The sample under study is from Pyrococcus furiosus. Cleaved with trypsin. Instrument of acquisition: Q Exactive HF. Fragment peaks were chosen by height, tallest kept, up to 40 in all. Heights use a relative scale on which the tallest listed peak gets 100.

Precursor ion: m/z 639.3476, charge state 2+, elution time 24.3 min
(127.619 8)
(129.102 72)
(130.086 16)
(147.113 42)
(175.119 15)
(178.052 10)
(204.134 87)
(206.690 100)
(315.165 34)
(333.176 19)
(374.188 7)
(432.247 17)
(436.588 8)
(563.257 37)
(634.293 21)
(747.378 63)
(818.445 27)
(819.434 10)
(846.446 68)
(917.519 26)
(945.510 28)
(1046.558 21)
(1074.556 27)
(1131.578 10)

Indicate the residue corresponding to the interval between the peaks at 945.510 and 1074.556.
That is a gap of 129.046, so it matches glutamate (E) (residue mass 129.043).

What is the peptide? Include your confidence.
RAGYDALVVEGK 0.99

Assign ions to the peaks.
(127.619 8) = unassigned
(129.102 72) = y1-H2O
(130.086 16) = y1-NH3
(147.113 42) = y1
(175.119 15) = unassigned
(178.052 10) = unassigned
(204.134 87) = y2
(206.690 100) = unassigned
(315.165 34) = y3-H2O
(333.176 19) = y3
(374.188 7) = b7++
(432.247 17) = y4
(436.588 8) = unassigned
(563.257 37) = b5
(634.293 21) = b6
(747.378 63) = b7
(818.445 27) = unassigned
(819.434 10) = unassigned
(846.446 68) = b8
(917.519 26) = a9
(945.510 28) = b9
(1046.558 21) = a10
(1074.556 27) = b10
(1131.578 10) = b11

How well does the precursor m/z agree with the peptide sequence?
From the calculated m/z, 639.3461, an error of +2.4 ppm follows.

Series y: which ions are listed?
y1, y2, y3 and y4.

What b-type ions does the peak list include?
b5, b6, b7, b8, b9, b10 and b11.